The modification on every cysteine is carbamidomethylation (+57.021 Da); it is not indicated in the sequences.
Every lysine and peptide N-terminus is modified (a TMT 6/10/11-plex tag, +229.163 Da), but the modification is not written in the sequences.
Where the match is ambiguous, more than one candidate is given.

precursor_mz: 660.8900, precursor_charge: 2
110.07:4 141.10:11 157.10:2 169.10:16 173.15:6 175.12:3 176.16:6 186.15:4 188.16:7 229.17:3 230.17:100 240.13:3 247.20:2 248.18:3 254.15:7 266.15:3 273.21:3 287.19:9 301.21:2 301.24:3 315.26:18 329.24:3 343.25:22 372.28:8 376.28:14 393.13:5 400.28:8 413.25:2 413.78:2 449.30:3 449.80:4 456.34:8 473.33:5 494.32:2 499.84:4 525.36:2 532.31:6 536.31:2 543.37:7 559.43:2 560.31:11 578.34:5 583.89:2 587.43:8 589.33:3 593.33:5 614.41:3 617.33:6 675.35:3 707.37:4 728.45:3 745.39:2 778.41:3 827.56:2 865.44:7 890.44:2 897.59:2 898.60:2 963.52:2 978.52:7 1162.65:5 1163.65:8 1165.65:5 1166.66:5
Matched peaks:
- 376.28: y1 +K
- 536.31: y2 +C
- 593.33: y3 +G
- 707.37: y4 +N
- 778.41: y5 +A
- 865.44: y6 +S
- 978.52: y7 +I
- 343.25: b1 +I
- 456.34: b2 +I
- 543.37: b3 +S
- 614.41: b4 +A
- 728.45: b5 +N
- 525.36: b3-H2O
- 315.26: a1
- 230.17: whole tag
ID: IISANGCK, 0.99
Mods: only the fixed ones
Precursor error: +1.3 ppm
Bond coverage: 7 of 7
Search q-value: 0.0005
Source protein: Sodium/potassium-transporting ATPase subunit alpha-1 (Atp1a1, Q8VDN2)
Location: 205-212
Measured neutral mass: 1319.765 Da

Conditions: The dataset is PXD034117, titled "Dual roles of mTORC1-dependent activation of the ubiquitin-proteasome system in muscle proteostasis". Sampled organism(s): Mus musculus. Recorded for this sample: material: skeletal muscle. Enzyme used for proteolysis: trypsin. Source instrument: Q Exactive HF.